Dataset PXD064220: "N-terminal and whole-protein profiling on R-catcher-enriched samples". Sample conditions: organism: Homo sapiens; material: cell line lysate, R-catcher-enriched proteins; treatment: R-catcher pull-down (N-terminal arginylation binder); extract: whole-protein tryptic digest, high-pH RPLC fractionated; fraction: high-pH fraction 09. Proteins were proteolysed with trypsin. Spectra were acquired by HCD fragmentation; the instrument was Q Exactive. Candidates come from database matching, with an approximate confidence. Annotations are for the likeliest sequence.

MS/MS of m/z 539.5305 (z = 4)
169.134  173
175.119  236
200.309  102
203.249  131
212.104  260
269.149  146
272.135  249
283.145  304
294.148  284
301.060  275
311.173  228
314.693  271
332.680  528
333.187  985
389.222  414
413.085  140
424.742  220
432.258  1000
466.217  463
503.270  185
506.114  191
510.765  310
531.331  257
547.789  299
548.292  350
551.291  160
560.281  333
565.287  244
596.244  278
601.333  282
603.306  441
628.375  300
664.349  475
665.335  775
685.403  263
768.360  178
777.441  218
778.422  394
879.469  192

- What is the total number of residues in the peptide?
  21 residues long.

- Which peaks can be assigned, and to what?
  294.15 y2 +M[Oxidation]K, 665.34 y6, 778.42 y7 +L, 879.47 y8 +T, 272.14 b2 +RN[Deamidated], 466.22 b4 +GH, 565.29 b5 +V, 283.15 b5^2, 664.35 b6 +V, 332.68 b6^2, 777.44 b7 +I, 389.22 b7^2, 424.74 b8^2 +A, 510.77 b10^2 +GD, 603.31 b12^2 +GQ, 601.33 y6-64

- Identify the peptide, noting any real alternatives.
  RN[Deamidated]GHVVIAGDGQATLGNTVM[Oxidation]K
Confidence: 95%

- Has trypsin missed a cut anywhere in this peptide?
  1, on the C-terminal side of R1.

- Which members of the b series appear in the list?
  b2, b4, b5, b6, b7, b8, b10 and b12.

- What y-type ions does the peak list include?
  y2, y6, y7 and y8.